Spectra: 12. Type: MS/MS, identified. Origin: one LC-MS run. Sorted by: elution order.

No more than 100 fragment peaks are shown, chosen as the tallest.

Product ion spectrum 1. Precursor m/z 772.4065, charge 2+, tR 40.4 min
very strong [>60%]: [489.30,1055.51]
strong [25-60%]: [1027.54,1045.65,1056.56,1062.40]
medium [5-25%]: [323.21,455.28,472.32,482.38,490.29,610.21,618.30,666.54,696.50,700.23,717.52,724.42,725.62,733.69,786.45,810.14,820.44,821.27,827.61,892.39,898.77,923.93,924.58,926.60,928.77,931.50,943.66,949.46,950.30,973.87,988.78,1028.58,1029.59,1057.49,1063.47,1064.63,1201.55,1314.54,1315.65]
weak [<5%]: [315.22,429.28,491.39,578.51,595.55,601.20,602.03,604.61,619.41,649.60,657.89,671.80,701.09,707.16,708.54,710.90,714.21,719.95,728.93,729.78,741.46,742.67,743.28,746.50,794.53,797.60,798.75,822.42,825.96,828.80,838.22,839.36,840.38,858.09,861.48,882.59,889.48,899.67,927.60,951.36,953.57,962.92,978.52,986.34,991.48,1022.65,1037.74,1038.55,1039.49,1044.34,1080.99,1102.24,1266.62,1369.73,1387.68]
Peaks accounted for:
ion	m/z
y4	489.30
b9	1055.51
b9 iso1	1056.56
y9	1062.40
y7	820.44
b6	724.42
y8	949.46
y9 iso1	1063.47
y4 iso1	490.29
y4-NH3	472.32
b4	482.38
b8	926.60
y5	618.30
y7 iso1	821.27
y8-H2O	931.50
y11²⁺	666.54
b7	827.61
y8 iso1	950.30
a6	696.50
y10-NH3	1201.55
b8 iso1	927.60
b9-NH3	1038.55
b12	1369.73
b11	1266.62
b7 iso1	828.80
y5 iso1	619.41
b5-NH3	578.51
b5	595.55
Rank 1: IVLRLECVEPNCR (90%)
Neutral mass: 1542.798 Da

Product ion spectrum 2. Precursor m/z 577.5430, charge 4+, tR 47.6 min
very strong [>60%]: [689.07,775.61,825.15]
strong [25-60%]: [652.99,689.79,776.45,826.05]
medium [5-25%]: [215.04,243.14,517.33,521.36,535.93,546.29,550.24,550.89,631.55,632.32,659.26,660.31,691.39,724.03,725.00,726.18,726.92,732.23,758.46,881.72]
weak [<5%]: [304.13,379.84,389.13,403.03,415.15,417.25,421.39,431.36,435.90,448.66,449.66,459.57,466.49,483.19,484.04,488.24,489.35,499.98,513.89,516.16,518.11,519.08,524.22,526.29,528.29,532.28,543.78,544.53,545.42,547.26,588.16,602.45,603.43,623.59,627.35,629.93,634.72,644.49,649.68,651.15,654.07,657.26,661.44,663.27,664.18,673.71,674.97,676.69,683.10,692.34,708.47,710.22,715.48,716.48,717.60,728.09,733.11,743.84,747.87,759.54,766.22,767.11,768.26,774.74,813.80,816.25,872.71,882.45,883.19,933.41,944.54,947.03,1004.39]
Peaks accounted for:
ion	m/z
y14²⁺	775.61
y15²⁺	825.15
y11²⁺	652.99
y20-H2O³⁺	726.18
b6	659.26
y16²⁺	881.72
y13²⁺	724.03
y20³⁺	732.23
y14³⁺	517.33
y15³⁺	550.24
y9²⁺	535.93
b5	546.29
y6	691.39
b6 iso1	660.31
b2	243.14
b7	758.46
b4	415.15
b7 iso1	759.54
y6 iso1	692.34
b5 iso1	547.26
Rank 1: IEGDMIVCAAYAHELPKYGVK (90%)
Organism: Homo sapiens
Neutral mass: 2306.143 Da

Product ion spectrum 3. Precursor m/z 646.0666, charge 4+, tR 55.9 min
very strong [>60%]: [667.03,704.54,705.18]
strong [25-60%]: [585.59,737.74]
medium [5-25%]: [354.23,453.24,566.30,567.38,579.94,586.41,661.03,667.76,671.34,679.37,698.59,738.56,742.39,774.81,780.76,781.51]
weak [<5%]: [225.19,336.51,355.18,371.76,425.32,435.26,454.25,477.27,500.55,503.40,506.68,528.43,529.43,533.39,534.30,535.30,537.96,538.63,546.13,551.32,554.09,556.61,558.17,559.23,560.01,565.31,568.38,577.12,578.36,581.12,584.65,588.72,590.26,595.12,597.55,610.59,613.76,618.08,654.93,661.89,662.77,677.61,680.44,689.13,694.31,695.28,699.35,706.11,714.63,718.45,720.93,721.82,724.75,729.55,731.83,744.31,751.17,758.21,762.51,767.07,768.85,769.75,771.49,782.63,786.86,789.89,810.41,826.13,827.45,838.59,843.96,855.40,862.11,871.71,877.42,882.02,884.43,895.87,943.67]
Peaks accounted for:
ion	m/z
y18³⁺	667.03
y13²⁺	705.18
y20³⁺	737.74
y16³⁺	585.59
y21³⁺	780.76
b5-H2O	566.30
b4-H2O	453.24
y11²⁺	579.94
b6-H2O	679.37
b3-H2O	354.23
y7	742.39
b5-H2O iso1	567.38
y6	671.34
b4-H2O iso1	454.25
b7-H2O	810.41
y16²⁺	877.42
b6-H2O iso1	680.44
b2-H2O	225.19
b3-H2O iso1	355.18
Rank 1: ELEVLLMCNKSYCAEIAHNVSSK (90%)
Organism: Homo sapiens
Neutral mass: 2580.237 Da

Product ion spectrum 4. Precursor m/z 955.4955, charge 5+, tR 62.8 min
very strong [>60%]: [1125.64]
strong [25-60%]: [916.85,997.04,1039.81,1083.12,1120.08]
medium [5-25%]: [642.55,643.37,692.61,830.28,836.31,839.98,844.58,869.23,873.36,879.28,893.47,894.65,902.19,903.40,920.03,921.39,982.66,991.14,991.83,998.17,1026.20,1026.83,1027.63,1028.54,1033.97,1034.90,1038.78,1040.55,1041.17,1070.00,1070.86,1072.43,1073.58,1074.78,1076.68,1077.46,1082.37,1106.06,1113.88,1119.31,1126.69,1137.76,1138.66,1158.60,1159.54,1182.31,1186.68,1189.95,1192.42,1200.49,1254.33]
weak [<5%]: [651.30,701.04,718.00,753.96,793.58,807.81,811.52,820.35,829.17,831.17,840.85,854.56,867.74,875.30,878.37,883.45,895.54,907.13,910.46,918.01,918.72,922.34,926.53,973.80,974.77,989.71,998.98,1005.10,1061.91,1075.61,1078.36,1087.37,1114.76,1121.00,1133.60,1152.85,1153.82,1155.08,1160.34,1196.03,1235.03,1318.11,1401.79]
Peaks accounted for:
ion	m/z
y28³⁺	1125.64
y23³⁺	916.85
y25³⁺	997.04
y29³⁺	1158.60
y21³⁺	836.31
y18²⁺	1074.78
y19²⁺	1138.66
y16²⁺	982.66
Rank 1: LLQLKSEEMQTVQQEQLLQETQALQQSFLSEKDSLLQRER (90%)
Error: -5.1 ppm
Explained intensity: 25%
Organism: Homo sapiens
Neutral mass: 4772.441 Da

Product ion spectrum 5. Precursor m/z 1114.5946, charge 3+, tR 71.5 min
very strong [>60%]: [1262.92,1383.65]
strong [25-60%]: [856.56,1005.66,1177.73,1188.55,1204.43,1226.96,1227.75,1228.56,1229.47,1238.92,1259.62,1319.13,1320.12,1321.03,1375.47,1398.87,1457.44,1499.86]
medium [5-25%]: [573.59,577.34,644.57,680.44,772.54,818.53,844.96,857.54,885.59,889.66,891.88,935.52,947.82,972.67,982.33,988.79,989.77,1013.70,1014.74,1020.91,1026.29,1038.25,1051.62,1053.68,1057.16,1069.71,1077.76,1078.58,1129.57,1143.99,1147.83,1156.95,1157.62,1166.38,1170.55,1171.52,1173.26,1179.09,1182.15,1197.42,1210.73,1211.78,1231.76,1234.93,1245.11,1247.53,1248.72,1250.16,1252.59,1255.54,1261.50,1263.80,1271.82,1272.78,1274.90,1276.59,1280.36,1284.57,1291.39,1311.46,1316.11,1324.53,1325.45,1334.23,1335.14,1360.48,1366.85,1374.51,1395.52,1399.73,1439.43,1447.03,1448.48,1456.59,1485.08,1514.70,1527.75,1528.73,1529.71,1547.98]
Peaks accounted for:
ion	m/z
y23²⁺	1262.92
y25²⁺	1383.65
y24²⁺	1319.13
b22²⁺	1229.47
y21²⁺	1177.73
y22²⁺	1226.96
y13	1398.87
b11	1188.55
b7 or y22³⁺	818.53
y18²⁺	1020.91
y7	772.54
y13 iso1	1399.73
b11-H2O	1170.55
y8	885.59
b17²⁺	972.67
y9	1013.70
y19²⁺	1077.76
b5	577.34
Rank 1: ATEKFQLAVEALEQEKQGLQSQIAQVLEGR (99%)
Error: -0.2 ppm
Explained intensity: 27%
Organism: Homo sapiens
Neutral mass: 3340.762 Da

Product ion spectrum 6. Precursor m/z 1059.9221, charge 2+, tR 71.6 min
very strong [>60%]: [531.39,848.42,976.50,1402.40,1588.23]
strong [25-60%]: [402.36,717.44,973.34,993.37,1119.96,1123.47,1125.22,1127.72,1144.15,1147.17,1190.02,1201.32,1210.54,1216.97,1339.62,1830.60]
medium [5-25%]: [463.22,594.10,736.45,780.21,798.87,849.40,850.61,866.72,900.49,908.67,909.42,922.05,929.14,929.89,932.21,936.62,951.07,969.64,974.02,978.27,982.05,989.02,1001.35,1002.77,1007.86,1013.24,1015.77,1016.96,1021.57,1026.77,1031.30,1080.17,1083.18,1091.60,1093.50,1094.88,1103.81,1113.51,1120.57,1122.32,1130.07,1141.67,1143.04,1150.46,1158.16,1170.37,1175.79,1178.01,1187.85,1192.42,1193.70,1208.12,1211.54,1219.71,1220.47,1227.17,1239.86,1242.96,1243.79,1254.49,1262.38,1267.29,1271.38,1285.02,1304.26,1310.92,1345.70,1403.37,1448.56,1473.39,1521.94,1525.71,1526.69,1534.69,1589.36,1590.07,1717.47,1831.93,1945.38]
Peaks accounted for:
ion	m/z
b12	1402.40
y4	531.39
y6	848.42
y7	976.50
y5	717.44
y10	1339.62
y8	1123.47
b15	1830.60
y9	1210.54
y16²⁺	973.34
y3	402.36
b9-H2O	978.27
y9 iso1	1211.54
b14	1717.47
b4	463.22
b12 iso1	1403.37
y12	1525.71
b5	594.10
y6 iso1	849.40
b7	780.21
b11	1271.38
b11-NH3	1254.49
Rank 1: [+42.0106]-MEGCMGEESFQMWELNR (90%)
Organism: Homo sapiens
Neutral mass: 2117.830 Da

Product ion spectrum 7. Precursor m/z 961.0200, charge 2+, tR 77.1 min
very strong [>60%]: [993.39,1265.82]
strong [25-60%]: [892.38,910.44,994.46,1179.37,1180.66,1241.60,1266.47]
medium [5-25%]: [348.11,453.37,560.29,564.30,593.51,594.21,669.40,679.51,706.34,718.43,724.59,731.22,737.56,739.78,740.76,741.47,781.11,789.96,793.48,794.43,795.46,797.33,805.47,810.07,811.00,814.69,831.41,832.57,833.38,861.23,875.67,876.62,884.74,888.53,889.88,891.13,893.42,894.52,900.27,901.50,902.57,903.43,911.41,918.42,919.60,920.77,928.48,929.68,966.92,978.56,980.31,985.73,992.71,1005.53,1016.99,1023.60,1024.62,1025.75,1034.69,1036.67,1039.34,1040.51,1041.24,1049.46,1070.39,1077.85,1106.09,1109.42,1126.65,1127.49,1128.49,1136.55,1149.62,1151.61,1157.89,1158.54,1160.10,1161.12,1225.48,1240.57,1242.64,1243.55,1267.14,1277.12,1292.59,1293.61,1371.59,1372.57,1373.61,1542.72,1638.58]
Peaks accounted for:
ion	m/z
y9	993.39
y10	1179.37
y9 iso1	994.46
b8-H2O	910.44
y7	793.48
b8	928.48
b8-H2O iso1	911.41
y11	1292.59
y11 iso1	1293.61
b11	1225.48
Rank 1: LSTLTLLWPCPMTFVAK (90%)
Organism: Homo sapiens
Neutral mass: 1920.025 Da

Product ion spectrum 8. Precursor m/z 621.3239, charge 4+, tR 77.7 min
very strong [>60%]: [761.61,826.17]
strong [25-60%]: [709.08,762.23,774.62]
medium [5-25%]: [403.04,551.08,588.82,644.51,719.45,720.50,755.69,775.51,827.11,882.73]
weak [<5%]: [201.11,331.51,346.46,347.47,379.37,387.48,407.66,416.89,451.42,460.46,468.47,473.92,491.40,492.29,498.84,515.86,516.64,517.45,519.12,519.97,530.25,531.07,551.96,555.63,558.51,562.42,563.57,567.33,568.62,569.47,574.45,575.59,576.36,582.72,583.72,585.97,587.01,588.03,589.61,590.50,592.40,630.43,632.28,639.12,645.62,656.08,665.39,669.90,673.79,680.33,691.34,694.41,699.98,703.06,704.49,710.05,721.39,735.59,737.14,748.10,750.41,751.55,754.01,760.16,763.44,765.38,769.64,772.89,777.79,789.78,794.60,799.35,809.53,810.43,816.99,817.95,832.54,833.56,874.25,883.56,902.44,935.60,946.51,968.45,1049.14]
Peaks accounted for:
ion	m/z
y20³⁺	761.61
y14²⁺	826.17
y12²⁺	709.08
y13²⁺	774.62
b7	719.45
y15³⁺	588.82
y11²⁺	644.51
y15²⁺	882.73
b7 iso1	720.50
b8	832.54
y7	809.53
b9²⁺	468.47
y10²⁺	587.01
y8²⁺	473.92
y6	680.33
y5	567.33
b8²⁺	416.89
y7 iso1	810.43
Rank 1: SLGKYGIICMEDLIHEIYTVGK (90%)
Organism: Homo sapiens
Neutral mass: 2481.266 Da

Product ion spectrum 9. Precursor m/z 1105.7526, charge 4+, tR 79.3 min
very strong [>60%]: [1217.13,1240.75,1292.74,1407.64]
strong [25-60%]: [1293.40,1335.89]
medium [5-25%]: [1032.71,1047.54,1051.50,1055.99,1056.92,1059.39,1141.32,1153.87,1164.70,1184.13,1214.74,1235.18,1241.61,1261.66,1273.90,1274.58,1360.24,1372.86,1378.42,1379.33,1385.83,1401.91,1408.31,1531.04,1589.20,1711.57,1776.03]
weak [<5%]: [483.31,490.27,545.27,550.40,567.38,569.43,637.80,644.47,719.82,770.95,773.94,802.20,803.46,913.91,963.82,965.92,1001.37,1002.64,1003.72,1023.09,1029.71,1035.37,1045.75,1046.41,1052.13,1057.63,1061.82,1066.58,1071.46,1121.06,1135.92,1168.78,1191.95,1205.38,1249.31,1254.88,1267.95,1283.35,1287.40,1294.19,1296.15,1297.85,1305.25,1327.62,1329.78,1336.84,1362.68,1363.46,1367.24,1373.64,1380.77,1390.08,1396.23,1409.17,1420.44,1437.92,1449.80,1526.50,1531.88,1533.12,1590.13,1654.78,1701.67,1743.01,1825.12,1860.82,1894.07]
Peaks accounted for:
ion	m/z
y29³⁺	1240.75
y31³⁺	1292.74
y34³⁺	1407.64
y28³⁺	1217.13
y32³⁺	1335.89
y33³⁺	1378.42
y27³⁺	1184.13
y30³⁺	1273.90
y10	1274.58
b5	545.27
y20²⁺	1327.62
y22²⁺	1449.80
Rank 1: SLSQEGVAVEIMDYEDFKYCWENFVYNDNEPFKPWK (90%)
Organism: Homo sapiens
Neutral mass: 4418.981 Da

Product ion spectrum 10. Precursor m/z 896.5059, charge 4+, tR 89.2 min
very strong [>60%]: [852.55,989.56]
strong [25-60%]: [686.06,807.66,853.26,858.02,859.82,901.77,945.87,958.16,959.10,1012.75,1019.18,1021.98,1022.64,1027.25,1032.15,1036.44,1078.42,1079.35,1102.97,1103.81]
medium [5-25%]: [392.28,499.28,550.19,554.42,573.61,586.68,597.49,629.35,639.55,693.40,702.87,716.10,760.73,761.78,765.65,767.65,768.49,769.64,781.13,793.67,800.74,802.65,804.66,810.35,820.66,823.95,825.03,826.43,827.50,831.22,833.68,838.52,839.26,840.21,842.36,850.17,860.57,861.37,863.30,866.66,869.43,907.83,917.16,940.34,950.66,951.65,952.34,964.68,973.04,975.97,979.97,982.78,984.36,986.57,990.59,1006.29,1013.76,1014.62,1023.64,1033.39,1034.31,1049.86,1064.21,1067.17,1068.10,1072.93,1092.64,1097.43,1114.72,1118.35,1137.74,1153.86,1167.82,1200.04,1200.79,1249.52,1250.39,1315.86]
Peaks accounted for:
ion	m/z
y26³⁺	989.56
y18²⁺	1021.98
y27³⁺	1027.25
y19²⁺	1078.42
y17²⁺	958.16
y16²⁺	901.77
y15²⁺	853.26
b16²⁺	940.34
b3	392.28
y22²⁺	1249.52
Rank 1: LYDIILQNLVELLQLPGLEEDKAFQKEIGLK (99%)
Error: -0.4 ppm
Explained intensity: 19%
Organism: Homo sapiens
Neutral mass: 3581.994 Da

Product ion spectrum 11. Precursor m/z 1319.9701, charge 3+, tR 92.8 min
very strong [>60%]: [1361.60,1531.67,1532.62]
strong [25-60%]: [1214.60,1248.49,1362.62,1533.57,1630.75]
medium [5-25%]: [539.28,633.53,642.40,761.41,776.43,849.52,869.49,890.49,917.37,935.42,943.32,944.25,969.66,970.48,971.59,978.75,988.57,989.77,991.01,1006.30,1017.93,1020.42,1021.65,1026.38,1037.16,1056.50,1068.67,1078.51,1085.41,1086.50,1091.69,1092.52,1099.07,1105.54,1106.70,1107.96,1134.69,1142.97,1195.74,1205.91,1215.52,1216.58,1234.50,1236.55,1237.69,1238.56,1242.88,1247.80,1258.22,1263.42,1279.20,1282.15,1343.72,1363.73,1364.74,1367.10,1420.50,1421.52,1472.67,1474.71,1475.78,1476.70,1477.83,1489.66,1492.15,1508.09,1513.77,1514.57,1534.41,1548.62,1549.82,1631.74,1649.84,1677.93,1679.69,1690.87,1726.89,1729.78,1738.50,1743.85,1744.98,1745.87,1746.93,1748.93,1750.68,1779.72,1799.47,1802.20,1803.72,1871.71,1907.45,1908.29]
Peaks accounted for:
ion	m/z
y14	1531.67
y14 iso1	1532.62
y12	1361.60
y12 iso1	1362.62
y15	1630.75
y11	1214.60
y10	1085.41
y16	1743.85
y11 iso1	1215.52
y15 iso1	1631.74
y10 iso1	1086.50
b10	1105.54
y13 iso1	1475.78
y13	1474.71
y16 iso1	1744.98
y9	970.48
y8	869.49
b20²⁺	1107.96
b14	1548.62
y9 iso1	971.59
b11	1236.55
b23²⁺	1242.88
b10 iso1	1106.70
y18²⁺	989.77
y5	539.28
b20-H2O²⁺	1099.07
y6	642.40
b6	761.41
b16	1748.93
b8-H2O	917.37
y14-H2O	1513.77
b19²⁺	1026.38
b8	935.42
y16-NH3	1726.89
Rank 1: TDLRFQSSAVMALQEACEAYLVGLFEDTNLCAIHAK (90%)
Organism: Homo sapiens
Neutral mass: 3956.888 Da

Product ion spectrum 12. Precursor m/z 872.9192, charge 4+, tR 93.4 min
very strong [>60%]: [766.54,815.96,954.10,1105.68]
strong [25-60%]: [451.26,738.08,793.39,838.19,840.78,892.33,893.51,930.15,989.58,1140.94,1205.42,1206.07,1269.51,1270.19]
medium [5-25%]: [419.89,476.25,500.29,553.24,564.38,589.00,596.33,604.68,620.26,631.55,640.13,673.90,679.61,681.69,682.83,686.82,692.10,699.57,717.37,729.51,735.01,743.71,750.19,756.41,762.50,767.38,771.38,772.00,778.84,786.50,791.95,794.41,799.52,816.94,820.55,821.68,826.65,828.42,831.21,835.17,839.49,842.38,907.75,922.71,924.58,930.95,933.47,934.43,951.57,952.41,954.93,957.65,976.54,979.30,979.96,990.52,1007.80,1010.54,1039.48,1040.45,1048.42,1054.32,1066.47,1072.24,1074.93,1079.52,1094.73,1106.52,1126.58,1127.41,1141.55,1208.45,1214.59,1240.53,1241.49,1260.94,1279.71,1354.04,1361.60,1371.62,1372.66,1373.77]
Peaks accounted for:
ion	m/z
y20²⁺	1105.68
y17²⁺	954.10
y14²⁺	766.54
y15²⁺	815.96
b17²⁺	930.15
y18²⁺	989.58
y23²⁺	1269.51
y22²⁺	1206.07
y21²⁺	1140.94
b8	838.19
y4-NH3	451.26
b9	951.57
y19²⁺	1054.32
b9-H2O	933.47
b6	620.26
b12	1279.71
y12 or y25²⁺	1361.60
b9 iso1	952.41
b10	1079.52
b11	1208.45
y11	1214.59
Rank 1: FQSSAVM[+15.9949]ALQEACEAYLVGLFEDTNLCAIHAK (90%)
Organism: Homo sapiens
Neutral mass: 3487.648 Da

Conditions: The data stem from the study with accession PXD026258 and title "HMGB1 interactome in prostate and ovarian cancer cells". Species: Homo sapiens. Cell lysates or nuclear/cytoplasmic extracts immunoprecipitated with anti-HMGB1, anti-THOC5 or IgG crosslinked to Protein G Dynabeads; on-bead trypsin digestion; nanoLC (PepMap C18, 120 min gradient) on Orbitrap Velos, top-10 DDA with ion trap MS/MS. Sample conditions: material: cancer cells. Digestion was done with trypsin. Instrument = LTQ Orbitrap Velos; fragmentation = CID. Fragment masses are of low resolution, good to about 0.5 m/z.